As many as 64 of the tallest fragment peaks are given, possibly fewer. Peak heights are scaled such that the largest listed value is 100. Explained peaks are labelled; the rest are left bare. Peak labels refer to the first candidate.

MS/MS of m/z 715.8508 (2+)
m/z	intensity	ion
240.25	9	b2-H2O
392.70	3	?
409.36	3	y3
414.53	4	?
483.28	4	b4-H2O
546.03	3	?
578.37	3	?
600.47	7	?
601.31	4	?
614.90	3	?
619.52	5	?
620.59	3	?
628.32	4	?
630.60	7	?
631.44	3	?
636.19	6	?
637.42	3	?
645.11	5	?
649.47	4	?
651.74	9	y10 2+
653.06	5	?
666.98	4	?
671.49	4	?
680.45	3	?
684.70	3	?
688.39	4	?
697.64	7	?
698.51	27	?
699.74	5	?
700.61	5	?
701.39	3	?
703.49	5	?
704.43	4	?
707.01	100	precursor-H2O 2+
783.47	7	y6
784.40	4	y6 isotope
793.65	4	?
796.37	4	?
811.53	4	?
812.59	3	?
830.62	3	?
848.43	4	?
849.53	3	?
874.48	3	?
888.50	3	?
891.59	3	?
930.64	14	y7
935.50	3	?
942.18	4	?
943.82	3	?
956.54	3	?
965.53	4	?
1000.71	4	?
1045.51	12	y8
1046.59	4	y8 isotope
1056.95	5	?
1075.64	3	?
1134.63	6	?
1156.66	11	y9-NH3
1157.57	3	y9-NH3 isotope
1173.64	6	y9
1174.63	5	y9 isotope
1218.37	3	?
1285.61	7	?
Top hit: EKQDFFNLFDK (confidence 99%)
Chemical formula: C67H95N15O20
Monoisotopic mass: 1429.6878 Da
Error: -0.5 ppm
Backbone bonds with an ion: 6 of 10
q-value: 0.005
Stretches of unproven order: F6-L8, F9-K11

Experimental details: Organisms in this study: Bathymodiolus thermophilus and Bathymodiolus azoricus. Experimental condition: material: gill tissue. Cleaved with trypsin. Fragments were measured at unit resolution, so match them within 0.5 m/z.